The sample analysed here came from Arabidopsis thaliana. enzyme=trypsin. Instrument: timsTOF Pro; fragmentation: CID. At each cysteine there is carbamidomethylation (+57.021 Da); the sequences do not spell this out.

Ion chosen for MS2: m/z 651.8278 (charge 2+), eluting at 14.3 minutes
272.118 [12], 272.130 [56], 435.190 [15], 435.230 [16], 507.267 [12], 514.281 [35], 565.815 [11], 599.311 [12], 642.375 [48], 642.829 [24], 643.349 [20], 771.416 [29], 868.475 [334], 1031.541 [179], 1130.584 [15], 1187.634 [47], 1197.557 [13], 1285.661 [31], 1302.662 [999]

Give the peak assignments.
b3+ (272.130), b4+ (435.190), y9-H2O++ (507.267), y5+ (514.281), y10++ (565.815), y6+ (642.375), p-H2O++ (642.829), y7+ (771.416), y8+ (868.475), y9+ (1031.541), y11+ (1187.634), p+ (1302.662)

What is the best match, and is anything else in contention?
DGVYPEKANPGR
Estimated confidence: 0.99